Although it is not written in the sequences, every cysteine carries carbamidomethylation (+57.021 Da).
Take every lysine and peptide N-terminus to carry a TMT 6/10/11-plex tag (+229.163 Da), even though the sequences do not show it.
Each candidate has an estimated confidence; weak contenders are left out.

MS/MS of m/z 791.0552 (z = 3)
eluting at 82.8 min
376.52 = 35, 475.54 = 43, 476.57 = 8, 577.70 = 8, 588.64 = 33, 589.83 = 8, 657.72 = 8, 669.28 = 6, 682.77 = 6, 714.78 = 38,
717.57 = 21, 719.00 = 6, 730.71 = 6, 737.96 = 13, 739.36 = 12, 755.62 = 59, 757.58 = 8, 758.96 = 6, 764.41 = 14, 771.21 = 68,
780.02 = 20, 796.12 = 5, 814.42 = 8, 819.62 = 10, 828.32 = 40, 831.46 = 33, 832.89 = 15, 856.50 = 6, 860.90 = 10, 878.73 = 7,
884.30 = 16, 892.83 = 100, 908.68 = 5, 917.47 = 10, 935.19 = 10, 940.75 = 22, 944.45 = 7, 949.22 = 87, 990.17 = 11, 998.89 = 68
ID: HM[Oxidation]SEFM[Oxidation]ECNLNELVK, probability 99%
PTMs: oxidation on M2 and oxidation on M6 | Molecular formula: C95[13C]8H165N23[15N]2O32S3 | Precursor mass error: +0.6 ppm | Explained intensity: 68% | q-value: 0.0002 | Observed mass: 2370.144 Da
Peak identities:
376.52 → y1+
475.54 → y2+
588.64 → y3+
717.57 → y4+
831.46 → y5+
730.71 → b4+
577.70 → b7++
657.72 → b8++
714.78 → b9++
771.21 → b10++
828.32 → b11++
892.83 → b12++
949.22 → b13++
998.89 → b14++
476.57 → y2+ 13C
589.83 → y3+ 13C

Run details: The sample is from Homo sapiens. Conditions of this sample: run type: fraction series; material: hiPSC-derived pancreatic endocrine cells and adult pancreatic islets (mixed in TMT pool); extract: basic pH reversed-phase peptide fraction. The protease used was trypsin. Spectra from Orbitrap Fusion, fragmentation method CID. Expect fragment mass errors of up to 0.5 m/z.